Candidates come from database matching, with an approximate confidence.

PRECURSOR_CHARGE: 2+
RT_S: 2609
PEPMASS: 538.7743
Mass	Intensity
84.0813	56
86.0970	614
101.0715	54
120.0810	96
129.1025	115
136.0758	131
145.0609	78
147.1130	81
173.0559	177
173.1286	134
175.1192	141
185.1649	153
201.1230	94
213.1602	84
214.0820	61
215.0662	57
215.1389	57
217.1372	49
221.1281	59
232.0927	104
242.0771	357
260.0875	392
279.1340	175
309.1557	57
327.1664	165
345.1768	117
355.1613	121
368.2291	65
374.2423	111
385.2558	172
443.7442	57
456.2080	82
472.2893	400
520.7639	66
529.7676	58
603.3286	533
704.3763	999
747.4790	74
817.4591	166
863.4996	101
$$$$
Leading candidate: N(deam)GSLTMSPLR
How sure: 0.99
Bond coverage: 7 of 9
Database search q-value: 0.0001
Residues the ladder does not order: N1-G2, P8-L9
Fragment annotation: imm. L/I at 86.0970, a2 at 145.0609, b2 at 173.0559, int SL-28 at 173.1286, y1 at 175.1192, int SL at 201.1230, int LT at 215.1389, a3 at 232.0927, b3-18 at 242.0771, b3 at 260.0875, b4-18 at 355.1613, y3-17 at 368.2291, y3 at 385.2558, y8-18^2+ at 443.7442, b5-18 at 456.2080, y4 at 472.2893, precursor-18^2+ at 529.7676, y5 at 603.3286, y6 at 704.3763, y7 at 817.4591

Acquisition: The sample under study is from Psylliodes chrysocephalus. Sample conditions: material: whole body, adult females (pool of 4). Cleaved with trypsin. Fragment spectra were generated by HCD and measured on Q Exactive.